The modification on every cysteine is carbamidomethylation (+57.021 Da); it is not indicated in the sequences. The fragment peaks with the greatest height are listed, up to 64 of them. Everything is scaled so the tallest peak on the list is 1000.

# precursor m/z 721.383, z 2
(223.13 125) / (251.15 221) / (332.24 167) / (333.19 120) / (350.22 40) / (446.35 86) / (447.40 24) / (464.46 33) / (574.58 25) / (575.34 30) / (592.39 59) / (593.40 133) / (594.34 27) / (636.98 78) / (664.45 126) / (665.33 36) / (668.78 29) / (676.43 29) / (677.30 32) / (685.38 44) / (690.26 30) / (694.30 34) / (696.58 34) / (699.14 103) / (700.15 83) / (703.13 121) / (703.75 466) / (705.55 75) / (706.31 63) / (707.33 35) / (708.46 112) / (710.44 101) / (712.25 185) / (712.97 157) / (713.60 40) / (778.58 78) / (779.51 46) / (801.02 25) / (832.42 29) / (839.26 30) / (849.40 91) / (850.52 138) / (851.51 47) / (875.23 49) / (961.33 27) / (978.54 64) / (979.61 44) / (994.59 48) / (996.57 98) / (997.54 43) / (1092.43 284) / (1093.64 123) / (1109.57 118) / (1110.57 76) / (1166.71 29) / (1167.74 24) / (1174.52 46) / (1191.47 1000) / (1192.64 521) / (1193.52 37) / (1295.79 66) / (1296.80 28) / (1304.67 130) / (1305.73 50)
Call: HIVNQWAFIGEK (0.99)
Calculated mass: 1440.7514 Da
Cleavages seen: 11 of 11
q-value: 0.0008
Source protein: Mevalonate kinase (ERG12, P07277)
Protein positions: 181-192
Organism: Saccharomyces cerevisiae
Measured neutral mass: 1440.751 Da
Fragment assignments:
y5	593.40
y6 +A	664.45
y7 +W	850.52
y9 +NQ	1092.43
y10 +V	1191.47
y11 +I	1304.67
b2 +HI	251.15
b3 +V	350.22
b4 +N	464.46
b5 +Q	592.39
b6 +W	778.58
b7 +A	849.40
b8 +F	996.57
b9 +I	1109.57
b10 +G	1166.71
b11 +E	1295.79
y10-NH3	1174.52
b3-H2O	332.24
a2	223.13
y4 or b4-H2O	446.35
precursor-H2O++	712.25
y5 13C	594.34
y6 13C	665.33
b6 13C	779.51
y7 13C	851.51
b8 13C	997.54
b9 13C	1110.57
b10 13C	1167.74
y10 13C	1192.64
b11 13C	1296.80
y11 13C	1305.73

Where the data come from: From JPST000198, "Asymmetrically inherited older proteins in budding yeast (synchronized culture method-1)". The sample was prepared from Saccharomyces cerevisiae. Conditions of this sample: material: mother cells; treatment: alpha-factor synchronization; time: one cell cycle after G1 release; fraction: fraction 12. Proteins were proteolysed with trypsin. Instrument used: LTQ Orbitrap. Fragments were measured at unit resolution, so match them within 0.5 m/z.